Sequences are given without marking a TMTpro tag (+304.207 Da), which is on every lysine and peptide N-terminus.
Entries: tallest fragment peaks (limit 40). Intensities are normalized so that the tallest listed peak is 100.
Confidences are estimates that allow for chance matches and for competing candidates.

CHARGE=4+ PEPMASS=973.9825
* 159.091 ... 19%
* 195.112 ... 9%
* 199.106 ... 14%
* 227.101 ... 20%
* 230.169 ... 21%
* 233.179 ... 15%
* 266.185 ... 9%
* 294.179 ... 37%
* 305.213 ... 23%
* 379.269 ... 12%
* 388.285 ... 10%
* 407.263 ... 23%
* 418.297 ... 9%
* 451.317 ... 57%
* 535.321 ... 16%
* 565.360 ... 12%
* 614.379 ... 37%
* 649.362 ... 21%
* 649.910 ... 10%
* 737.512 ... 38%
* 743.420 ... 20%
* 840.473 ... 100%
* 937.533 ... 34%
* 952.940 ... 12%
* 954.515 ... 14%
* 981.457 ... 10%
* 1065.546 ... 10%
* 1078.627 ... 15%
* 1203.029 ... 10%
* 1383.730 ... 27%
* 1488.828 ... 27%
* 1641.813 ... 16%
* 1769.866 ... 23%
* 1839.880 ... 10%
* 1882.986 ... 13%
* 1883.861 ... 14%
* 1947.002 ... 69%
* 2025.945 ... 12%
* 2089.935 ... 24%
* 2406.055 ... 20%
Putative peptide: KPEDW(kyn)DEEM(ox)DGEWEPPVIQNPEYK (0.35) or another sequence or form (0.65)
Fragment assignments: {"W immonium": 159.091, "int PP": 195.112, "int PE-CO": 199.106, "int PE": 227.101, "int PPV": 294.179, "whole tag": 305.213, "int PPVI": 407.263, "y1": 451.317, "int PPVIQ": 535.321, "y2": 614.379, "int PPVIQN": 649.362, "b1": 737.512, "y3": 743.420, "y4": 840.473, "y5": 954.515, "y6-NH3": 1065.546, "b4": 1078.627, "b14++": 1203.029, "b6": 1383.730, "y10": 1488.828, "b8": 1641.813, "b10-CH4SO": 1839.880, "b12-CH4SO": 2025.945, "b12": 2089.935}

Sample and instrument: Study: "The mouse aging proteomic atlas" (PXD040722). The sample originates from Mus musculus. Sample details: strain: C57BL/6J; genotype: wild type; mixed in run: ages 6, 15, 24 and 30 months. Proteins were subjected to digestion with trypsin. Run on Orbitrap Fusion Lumos.